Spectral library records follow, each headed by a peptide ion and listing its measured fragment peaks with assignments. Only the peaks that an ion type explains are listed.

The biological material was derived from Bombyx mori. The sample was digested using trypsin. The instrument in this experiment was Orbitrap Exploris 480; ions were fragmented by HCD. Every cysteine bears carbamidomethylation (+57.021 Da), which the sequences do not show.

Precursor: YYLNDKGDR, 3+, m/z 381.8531
136.08/999 imm(Y)
158.09/21 y1-NH3
175.12/205 y1
295.65/21 y5²⁺
299.14/62 a2
344.16/36 y6-NH3²⁺
347.17/86 y3
352.67/89 y6²⁺
409.21/96 y7²⁺
475.26/94 y4
490.74/38 y8²⁺
687.31/54 y6-NH3
704.33/181 y6
817.41/31 y7
Posterior probability: 99%